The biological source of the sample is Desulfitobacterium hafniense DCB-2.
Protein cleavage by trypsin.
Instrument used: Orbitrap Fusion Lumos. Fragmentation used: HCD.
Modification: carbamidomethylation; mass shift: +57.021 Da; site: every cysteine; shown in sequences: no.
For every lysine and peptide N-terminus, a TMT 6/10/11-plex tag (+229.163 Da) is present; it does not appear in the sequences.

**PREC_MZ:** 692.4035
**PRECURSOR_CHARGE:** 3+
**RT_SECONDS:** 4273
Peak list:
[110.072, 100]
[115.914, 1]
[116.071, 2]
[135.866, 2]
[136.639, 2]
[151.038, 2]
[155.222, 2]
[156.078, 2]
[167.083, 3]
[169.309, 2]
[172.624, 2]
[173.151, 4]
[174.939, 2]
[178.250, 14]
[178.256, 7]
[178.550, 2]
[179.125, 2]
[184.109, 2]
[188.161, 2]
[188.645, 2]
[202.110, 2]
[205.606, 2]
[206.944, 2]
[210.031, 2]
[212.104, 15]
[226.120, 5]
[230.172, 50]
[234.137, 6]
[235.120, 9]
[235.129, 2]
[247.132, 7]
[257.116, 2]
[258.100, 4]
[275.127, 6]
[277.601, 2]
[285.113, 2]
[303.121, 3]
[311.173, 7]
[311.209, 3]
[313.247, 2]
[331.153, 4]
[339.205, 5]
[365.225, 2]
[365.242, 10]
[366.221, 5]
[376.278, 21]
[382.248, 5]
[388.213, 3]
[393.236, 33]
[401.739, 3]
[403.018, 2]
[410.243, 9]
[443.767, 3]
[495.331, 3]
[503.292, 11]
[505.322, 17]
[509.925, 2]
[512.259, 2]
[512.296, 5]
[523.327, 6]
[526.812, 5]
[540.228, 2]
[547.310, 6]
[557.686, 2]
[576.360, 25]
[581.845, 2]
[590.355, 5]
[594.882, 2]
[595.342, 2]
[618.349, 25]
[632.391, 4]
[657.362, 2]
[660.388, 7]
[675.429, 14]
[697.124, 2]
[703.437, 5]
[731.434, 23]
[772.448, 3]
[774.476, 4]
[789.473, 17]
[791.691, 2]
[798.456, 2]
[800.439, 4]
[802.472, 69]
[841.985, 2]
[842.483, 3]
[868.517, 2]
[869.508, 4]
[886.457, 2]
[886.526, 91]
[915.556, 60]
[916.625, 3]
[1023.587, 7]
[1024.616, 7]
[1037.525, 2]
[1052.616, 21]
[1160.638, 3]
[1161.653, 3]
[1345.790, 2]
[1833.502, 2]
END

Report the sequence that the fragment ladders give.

With m/z 692.4035 and charge 3+, the precursor has a neutral mass of 2074.189 Da.

y series, reading in from the C-terminus, initial value water plus a proton (19.018):
y1 376.278: +357.260 = K(+229.16)
y2 505.322: +129.044 = E
y3 576.360: +71.038 = A
y4 675.429: +99.069 = V
y5 789.473: +114.044 = N
y6 886.526: +97.053 = P
y7 1023.587: +137.061 = H
y8 1160.638: +137.051 = H
Last y ion to MH+: 914.56 = unidentified residues

From the N-terminus, the b series, with one proton (1.007) as its origin:
b1 393.236: +392.229 = Y with the terminal +229.16
b3 547.310: +154.074 = a gap, perhaps G + P
b4 618.349: +71.039 = A
b5 731.434: +113.085 = L/I
b6 802.472: +71.038 = A
b7 915.556: +113.084 = L/I
b8 1052.616: +137.060 = H

Sequence with mass gaps: Y<gap 154.074>ALALHHPNVAEK. Mass does not tell L from I, so L stands for either.

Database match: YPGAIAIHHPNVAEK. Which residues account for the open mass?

PG accounts for the 154.074 gap (calc. 154.074).
Whole peptide: calculated 2074.173 Da, measured 2074.189.

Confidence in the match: confident
Marked peaks:
* 110.07 = imm(H)
* 886.53 = y6
* 802.47 = b6
* 915.56 = b7
* 230.17 = tag ion
* 393.24 = b1
* 618.35 = b4
* 576.36 = y3
* 731.43 = b5
* 376.28 = y1
* 1052.62 = b8
* 505.32 = y2
* 789.47 = y5
* 212.10 = internal PN
* 675.43 = y4
* 503.29 = y7-H2O^2+
* 365.24 = a1
* 235.12 = internal HP
* 410.24 = internal PGAIA
* 311.17 = internal PNV
* 247.13 = internal HH-CO
* 1024.62 = a8
* 1023.59 = y7
* 275.13 = internal HH
* 547.31 = b3
* 523.33 = internal PGAIAI
* 512.30 = y7^2+
* 703.44 = a5
* 226.12 = internal PGA
* 339.21 = internal PGAI
* 526.81 = b8^2+
* 590.36 = a4
* 774.48 = a6
* 772.45 = y5-NH3
* 1160.64 = y8
* 842.48 = y14^2+ isotope
* 388.21 = internal IHH
* 443.77 = y6^2+
* 595.34 = b9^2+
* 841.99 = y14^2+
* 184.11 = internal PN-CO
* 868.52 = y6-H2O
* 188.65 = y1^2+